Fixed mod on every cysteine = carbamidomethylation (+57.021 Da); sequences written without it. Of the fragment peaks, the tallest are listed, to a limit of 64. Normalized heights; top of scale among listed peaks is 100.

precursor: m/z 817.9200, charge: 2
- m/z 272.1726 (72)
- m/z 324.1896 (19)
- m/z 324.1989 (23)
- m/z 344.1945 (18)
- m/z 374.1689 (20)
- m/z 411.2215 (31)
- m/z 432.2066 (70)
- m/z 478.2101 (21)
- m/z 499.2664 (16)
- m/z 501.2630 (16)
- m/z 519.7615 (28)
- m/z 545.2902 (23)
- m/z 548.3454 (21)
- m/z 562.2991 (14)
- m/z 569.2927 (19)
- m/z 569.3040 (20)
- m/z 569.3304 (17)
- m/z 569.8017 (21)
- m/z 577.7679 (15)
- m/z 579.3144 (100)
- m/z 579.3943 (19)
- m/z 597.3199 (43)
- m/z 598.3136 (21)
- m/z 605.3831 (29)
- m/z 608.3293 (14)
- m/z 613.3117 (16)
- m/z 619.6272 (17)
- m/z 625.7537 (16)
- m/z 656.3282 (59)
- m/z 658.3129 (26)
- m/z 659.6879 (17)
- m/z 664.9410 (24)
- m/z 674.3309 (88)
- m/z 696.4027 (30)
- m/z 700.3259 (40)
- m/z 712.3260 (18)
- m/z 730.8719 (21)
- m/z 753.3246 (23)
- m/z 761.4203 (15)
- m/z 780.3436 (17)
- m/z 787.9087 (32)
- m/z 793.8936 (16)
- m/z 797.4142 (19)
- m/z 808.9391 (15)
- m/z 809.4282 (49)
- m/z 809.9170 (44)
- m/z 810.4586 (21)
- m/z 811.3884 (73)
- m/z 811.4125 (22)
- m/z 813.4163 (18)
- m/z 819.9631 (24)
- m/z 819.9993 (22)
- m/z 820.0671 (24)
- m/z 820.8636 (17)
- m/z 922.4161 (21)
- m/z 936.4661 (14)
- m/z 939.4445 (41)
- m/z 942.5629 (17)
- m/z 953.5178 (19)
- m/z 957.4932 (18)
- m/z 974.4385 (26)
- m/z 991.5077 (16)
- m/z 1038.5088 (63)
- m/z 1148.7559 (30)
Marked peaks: 579.3144 (b6-18), 674.3309 (y5), 811.3884 (y6), 272.1726 (y2), 432.2066 (y3), 1038.5088 (y8), 656.3282 (y11^2), 597.3199 (b6), 939.4445 (y7), 411.2215 (b4), 696.4027 (b7), 519.7615 (y8^2), 545.2902 (y4), 730.8719 (b13^2), 922.4161 (y7-17), 569.2927 (y9^2), 324.1896 (b3), 569.3304 (a6)
Putative peptide: [-17.0265]-QLVSSVVQHELCPR
Conf.: very strong
Modifications: cyclisation to pyroglutamate on the N-terminus
Elemental formula: C70H115N21O22S
Calculated mass: 1633.8246 Da
Precursor mass error: +0.5 ppm
Explained intensity: 45%
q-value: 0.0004

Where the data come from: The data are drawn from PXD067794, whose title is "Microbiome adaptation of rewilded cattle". Taxon: Bos taurus. Sample details: material: feces; setting: rewilded free-ranging herd, forest and coastal foraging; extract: microbial cell protein, in-gel tryptic digest. Proteins were subjected to digestion with trypsin. The peptides were measured on timsTOF Pro.